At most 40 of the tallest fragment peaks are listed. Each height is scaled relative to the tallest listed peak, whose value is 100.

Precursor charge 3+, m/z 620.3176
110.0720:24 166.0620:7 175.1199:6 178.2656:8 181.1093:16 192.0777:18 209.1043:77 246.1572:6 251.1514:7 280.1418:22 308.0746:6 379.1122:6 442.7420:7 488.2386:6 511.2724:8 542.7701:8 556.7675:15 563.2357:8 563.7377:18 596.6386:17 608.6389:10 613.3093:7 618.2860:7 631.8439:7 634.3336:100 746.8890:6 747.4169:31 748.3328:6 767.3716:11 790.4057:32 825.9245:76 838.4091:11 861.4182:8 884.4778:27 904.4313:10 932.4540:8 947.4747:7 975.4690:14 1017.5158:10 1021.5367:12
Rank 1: AHASTEGLAHHLPAYAGR - firm
Molecular formula: C81H123N27O24
Precursor error: +4.1 ppm
Matched intensity: 79%
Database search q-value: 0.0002
Precursor neutral mass: 1857.931 Da
Matched peaks:
110.07,Imm-H
175.12,y_1
181.11,a_2
209.10,b_2
251.15,int. HL
280.14,b_3
442.74,y_8++
488.24,b_10++
511.27,y_9++
556.77,b_11++
596.64,y_17+++
613.31,b_12++
631.84,y_12++
634.33,y_6
746.89,y_14++
747.42,y_7
767.37,b_8
790.41,y_15++
825.92,y_16++
838.41,b_9
884.48,y_8
947.47,a_10
975.47,b_10
1021.54,y_9

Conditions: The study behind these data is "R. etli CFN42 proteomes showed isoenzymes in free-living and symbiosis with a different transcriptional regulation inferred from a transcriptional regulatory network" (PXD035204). The biological material was derived from Rhizobium etli CFN 42. The sample: strain: CFN42; material: bacteroids from root nodules; setting: symbiosis with Phaseolus vulgaris; time: 18 days post-inoculation. Enzyme: trypsin. Spectra were recorded on LTQ using HCD fragmentation.